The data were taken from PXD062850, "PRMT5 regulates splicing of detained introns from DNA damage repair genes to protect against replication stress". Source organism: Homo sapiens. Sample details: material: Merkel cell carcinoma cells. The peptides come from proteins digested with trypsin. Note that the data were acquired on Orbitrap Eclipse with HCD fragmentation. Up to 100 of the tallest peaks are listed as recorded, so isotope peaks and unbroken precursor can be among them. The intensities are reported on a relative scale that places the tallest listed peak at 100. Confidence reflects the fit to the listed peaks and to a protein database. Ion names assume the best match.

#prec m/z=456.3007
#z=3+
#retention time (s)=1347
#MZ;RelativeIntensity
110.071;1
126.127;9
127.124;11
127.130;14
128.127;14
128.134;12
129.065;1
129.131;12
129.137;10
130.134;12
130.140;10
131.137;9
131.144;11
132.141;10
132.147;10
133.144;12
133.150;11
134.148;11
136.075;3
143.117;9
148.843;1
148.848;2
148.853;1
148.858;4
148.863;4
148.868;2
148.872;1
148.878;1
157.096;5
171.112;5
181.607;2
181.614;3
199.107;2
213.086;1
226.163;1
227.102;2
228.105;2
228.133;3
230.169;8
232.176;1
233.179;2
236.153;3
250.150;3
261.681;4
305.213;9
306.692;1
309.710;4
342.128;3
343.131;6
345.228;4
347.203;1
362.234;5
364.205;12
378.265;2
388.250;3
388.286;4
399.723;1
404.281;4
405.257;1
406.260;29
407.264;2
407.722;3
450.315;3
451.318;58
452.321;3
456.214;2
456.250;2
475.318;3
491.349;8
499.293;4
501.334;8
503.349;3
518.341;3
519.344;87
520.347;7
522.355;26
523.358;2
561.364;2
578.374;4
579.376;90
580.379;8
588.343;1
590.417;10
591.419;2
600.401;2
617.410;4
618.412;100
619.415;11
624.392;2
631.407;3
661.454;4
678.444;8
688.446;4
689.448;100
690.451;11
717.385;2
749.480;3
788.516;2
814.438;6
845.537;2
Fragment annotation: 451.318 (y1) | 226.163 (y1++) | 522.355 (y2) | 261.681 (y2++) | 579.376 (y3) | 678.444 (y4) | 749.480 (y5) | 406.260 (b1) | 519.344 (b2) | 618.412 (b3) | 689.448 (b4) | 788.516 (b5) | 845.537 (b6) | 561.364 (y3-H2O) | 501.334 (b2-H2O) | 600.401 (b3-H2O) | 378.265 (a1) | 491.349 (a2) | 590.417 (a3) | 661.454 (a4) | 129.065 (GA internal) | 143.117 (VA-CO internal) | 157.096 (VG internal) | 171.112 (VA internal) | 228.133 (AVG internal) | 305.213 (intact tag) | 126.127 (reporter) | 127.124 (reporter) | 127.130 (reporter) | 128.127 (reporter) | 128.134 (reporter) | 129.131 (reporter) | 129.137 (reporter) | 130.134 (reporter) | 130.140 (reporter) | 131.137 (reporter) | 131.144 (reporter) | 132.141 (reporter) | 132.147 (reporter) | 133.144 (reporter) | 133.150 (reporter) | 134.148 (reporter) | 407.264 (b1 isotope) | 452.321 (y1 isotope) | 520.347 (b2 isotope) | 523.358 (y2 isotope) | 580.379 (y3 isotope) | 591.419 (a3 isotope) | 619.415 (b3 isotope) | 690.451 (b4 isotope)
First choice: (tmtpro)-TLVAVGAK(tmtpro) (prob. 0.99)
Elemental formula: C50[13C]14H113N11[15N]4O16
Calculated monoisotopic mass: 1365.8841 Da
Error: -2.8 ppm
Cleavages seen: 7 of 7
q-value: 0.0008
Protein: WD repeat-containing protein 76 (WDR76, Q9H967)
Precursor neutral mass: 1365.880 Da